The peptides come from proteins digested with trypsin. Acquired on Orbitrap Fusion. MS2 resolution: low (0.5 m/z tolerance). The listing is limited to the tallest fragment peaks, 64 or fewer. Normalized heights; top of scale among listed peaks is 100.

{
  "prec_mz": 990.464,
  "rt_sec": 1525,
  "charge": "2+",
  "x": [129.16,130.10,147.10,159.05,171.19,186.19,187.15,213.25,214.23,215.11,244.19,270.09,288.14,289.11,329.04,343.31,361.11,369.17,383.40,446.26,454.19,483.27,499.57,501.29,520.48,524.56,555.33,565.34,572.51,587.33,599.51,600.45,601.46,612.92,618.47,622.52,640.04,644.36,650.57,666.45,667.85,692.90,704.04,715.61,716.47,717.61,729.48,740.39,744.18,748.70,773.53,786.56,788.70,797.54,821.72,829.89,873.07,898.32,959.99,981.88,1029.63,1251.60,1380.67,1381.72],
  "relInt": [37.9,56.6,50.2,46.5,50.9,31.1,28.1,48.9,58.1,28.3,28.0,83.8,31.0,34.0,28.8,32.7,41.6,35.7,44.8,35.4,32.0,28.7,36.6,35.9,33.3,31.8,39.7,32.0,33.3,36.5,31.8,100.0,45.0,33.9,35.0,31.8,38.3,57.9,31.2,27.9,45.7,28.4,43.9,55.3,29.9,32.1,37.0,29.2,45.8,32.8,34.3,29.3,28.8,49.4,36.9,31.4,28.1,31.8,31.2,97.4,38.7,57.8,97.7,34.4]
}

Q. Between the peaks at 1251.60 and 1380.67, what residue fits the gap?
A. Observed 129.07, residue mass 129.04, matched to glutamate (E).

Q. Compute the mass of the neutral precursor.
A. The neutral mass is 1978.913 Da, from (m/z − 1.00728) × 2.

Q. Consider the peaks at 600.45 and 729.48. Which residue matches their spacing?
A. The spacing of 129.03 matches glutamate (E), whose residue mass is 129.04.

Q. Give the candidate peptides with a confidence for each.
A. WTVNVESNDSDDKETIK [confident]

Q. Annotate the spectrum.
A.
mz,ion
129.16,y1-H2O
147.10,y1
270.09,b2-H2O
288.14,b2
361.11,y3
369.17,b3-H2O
483.27,b4-H2O
501.29,b4
600.45,b5
601.46,b5 13C
618.47,y5
729.48,b6
740.39,y13++
788.70,y14-H2O++ or a7
797.54,y14++
981.88,precursor-H2O++
1251.60,y11
1380.67,y12
1381.72,y12 13C

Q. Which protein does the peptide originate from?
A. Flagellar hook protein FlgE (flgE, P57422), residues 212 to 228.

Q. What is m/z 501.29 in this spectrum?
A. mz=501.29; ion=b4; description=the first 4 residues (WTVN), charge 1+

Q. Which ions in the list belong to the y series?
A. y1, y3, y5, y11, y12, y13 and y14.